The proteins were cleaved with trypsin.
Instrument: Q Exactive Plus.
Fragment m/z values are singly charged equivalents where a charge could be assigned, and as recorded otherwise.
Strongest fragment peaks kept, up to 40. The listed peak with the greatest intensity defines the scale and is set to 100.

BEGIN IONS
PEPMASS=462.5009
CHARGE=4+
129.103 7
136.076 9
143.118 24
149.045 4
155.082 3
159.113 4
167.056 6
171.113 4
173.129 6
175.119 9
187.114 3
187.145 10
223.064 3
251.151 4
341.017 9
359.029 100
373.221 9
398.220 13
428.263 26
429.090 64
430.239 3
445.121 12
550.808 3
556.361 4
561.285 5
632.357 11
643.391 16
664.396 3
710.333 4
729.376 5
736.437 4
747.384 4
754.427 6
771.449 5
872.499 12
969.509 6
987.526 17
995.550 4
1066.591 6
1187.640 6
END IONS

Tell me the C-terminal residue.
R, that is, arginine.

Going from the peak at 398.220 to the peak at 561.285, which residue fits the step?
The gap equals 163.065 and corresponds to tyrosine (Y), which has a residue mass of 163.063.

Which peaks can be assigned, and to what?
136.076: imm(Y); 175.119: y1+; 398.220: b3+; 428.263: y4+; 550.808: y10++; 556.361: y5+; 561.285: b4+; 643.391: y6+; 729.376: b6-H2O+; 747.384: b6+; 754.427: y7-NH3+; 771.449: y7+; 872.499: y8+; 969.509: y9-H2O+; 987.526: y9+; 1187.640: y11+

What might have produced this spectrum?
- FLHYVSLDTQSKPGVR [0.99]

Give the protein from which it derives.
Peptidase T (pepT, A0A7H8UJ51), residues 8 to 23.